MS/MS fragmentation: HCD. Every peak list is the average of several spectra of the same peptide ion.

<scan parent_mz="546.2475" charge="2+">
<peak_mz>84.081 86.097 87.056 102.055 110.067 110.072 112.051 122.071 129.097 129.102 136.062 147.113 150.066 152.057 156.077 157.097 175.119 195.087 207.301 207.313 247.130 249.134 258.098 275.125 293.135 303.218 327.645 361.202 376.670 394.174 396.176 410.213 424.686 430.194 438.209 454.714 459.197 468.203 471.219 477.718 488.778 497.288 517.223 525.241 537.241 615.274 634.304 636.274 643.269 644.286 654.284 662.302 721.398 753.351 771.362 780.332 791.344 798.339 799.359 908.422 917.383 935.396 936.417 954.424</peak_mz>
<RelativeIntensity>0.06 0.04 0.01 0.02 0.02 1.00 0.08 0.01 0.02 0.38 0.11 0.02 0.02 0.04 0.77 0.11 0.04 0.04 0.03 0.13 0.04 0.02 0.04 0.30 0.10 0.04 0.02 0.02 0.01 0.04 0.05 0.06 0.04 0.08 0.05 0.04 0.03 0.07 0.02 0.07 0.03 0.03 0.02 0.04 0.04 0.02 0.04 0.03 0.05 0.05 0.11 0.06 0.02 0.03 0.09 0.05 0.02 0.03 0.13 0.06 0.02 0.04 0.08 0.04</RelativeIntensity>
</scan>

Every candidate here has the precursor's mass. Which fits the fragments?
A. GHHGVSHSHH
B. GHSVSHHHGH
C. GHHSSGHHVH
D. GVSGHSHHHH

Best fit: D
How many b and y ions match? 6 for A, 4 for B, 3 for C and 16 for D.

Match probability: 99%
Fragment ions: 110.072 immonium H | 156.077 y1 | 129.102 a2 | 275.125 y2-H2O | 799.359 b8 | 157.097 b2 | 654.284 y5 | 293.135 y2 | 771.362 a8 | 936.417 b9 | 430.194 y3 | 468.203 y8²⁺ | 908.422 a9 | 410.213 a5 | 662.302 b7 | 396.176 y6²⁺ | 438.209 b5 | 644.286 b7-H2O | 195.087 int. GH | 525.241 b6 | 424.686 y7²⁺ | 634.304 a7 | 537.241 precursor-H2O²⁺ | 935.396 y8 | 636.274 y5-H2O | 459.197 y8-H2O²⁺ | 917.383 y8-H2O | 327.645 y5²⁺ | 791.344 y6